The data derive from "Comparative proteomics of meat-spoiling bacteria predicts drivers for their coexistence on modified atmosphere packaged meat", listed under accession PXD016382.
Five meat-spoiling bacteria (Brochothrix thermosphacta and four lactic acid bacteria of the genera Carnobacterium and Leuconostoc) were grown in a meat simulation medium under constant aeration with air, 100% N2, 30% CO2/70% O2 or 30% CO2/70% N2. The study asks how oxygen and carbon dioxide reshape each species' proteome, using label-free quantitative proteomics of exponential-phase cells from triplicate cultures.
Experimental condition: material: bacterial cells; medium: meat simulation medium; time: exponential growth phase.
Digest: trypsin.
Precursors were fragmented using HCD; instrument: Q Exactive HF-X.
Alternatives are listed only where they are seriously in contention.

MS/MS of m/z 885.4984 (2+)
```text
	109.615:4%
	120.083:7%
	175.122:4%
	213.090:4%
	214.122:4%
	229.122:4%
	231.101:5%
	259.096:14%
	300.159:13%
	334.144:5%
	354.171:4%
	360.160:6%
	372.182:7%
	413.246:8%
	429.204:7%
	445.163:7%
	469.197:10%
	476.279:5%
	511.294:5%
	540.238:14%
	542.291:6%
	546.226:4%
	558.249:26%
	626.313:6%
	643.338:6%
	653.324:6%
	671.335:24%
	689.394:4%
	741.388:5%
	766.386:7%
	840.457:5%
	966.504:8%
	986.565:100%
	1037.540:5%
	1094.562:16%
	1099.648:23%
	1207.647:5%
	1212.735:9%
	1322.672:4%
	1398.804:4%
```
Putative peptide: EEIDALIPTVNVTEVK - probable, 90%
Mods: none
Calculated monoisotopic mass: 1768.9458 Da
Precursor error: +20.6 ppm
Matched intensity: 74%
Order not fixed by the main ion series: D4-A5, P8-V10, N11-V12, T13-K16
Interpreted peaks: y4 at 476.279, y6 at 689.394, y9 at 986.565, y10 at 1099.648, y11 at 1212.735, y13 at 1398.804, b2 at 259.096, b3 at 372.182, b5 at 558.249, b6 at 671.335, b3-H2O at 354.171, b4-H2O at 469.197, b5-H2O at 540.238, b6-H2O at 653.324, a2 at 231.101, a6 at 643.338, int(VN) at 214.122, int(ID) at 229.122, int(IDA) at 300.159, int(IDAL) at 413.246, int(EIDA) at 429.204, int(PTVNV) at 511.294
Probably co-isolated: ETFADLGATVSDNFGVK (2+), giving y7 at 766.386, y9 at 966.504, y10 at 1037.540, y11 at 1094.562, y12 at 1207.647, y13 at 1322.672